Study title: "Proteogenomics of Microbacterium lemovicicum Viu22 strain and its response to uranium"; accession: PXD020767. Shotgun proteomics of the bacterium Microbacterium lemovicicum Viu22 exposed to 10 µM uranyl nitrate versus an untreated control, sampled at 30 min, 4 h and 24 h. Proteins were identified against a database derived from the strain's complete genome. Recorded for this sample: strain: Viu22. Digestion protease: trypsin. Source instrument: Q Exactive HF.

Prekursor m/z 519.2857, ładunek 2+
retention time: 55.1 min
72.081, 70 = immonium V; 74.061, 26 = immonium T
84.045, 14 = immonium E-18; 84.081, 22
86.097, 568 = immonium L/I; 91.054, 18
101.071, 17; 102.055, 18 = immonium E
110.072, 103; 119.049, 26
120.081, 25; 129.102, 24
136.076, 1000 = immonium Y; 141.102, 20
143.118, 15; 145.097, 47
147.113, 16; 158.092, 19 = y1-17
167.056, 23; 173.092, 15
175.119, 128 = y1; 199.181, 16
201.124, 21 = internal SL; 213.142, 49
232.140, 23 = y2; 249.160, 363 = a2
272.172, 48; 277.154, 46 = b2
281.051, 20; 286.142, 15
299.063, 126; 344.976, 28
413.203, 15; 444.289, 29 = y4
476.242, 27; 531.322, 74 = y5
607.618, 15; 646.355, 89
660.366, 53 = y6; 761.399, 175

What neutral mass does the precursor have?
From (m/z − 1.00728) × 2 we get 1036.557 Da.

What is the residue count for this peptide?
9 residues long.

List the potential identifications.
LYTESLVGR 0.99

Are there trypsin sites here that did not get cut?
Count: 0.

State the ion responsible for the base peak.
Peak m/z 136.076 -> immonium Y: the immonium ion of tyrosine.

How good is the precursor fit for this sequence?
The deviation from the calculated m/z of 519.2849 is +1.5 ppm.